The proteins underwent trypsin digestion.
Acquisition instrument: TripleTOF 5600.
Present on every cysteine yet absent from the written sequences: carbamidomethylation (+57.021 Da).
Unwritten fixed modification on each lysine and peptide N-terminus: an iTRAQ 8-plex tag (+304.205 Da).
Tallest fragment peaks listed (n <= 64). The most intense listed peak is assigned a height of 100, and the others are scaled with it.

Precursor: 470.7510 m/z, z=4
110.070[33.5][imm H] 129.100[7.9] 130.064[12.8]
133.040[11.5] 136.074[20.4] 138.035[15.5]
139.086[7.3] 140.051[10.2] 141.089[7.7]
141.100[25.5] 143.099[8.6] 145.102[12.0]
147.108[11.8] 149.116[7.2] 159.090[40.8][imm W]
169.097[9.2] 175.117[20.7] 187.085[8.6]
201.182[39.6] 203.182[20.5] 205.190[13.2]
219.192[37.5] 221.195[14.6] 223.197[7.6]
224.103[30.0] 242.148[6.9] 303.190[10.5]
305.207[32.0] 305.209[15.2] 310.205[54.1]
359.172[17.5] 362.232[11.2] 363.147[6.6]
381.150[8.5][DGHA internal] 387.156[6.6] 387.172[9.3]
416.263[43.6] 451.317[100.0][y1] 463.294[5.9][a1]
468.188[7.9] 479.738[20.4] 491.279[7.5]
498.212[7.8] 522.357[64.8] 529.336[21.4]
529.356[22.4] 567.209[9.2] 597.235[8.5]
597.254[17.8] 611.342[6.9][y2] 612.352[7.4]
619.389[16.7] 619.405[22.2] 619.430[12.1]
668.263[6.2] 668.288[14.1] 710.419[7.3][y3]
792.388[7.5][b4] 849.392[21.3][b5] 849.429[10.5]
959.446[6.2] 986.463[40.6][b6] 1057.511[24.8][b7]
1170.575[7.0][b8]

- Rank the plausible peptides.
  - WGEDGHAIVCK (confidence 0.99)

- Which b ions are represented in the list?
  b4, b5, b6, b7 and b8.

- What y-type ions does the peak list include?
  y1, y2 and y3.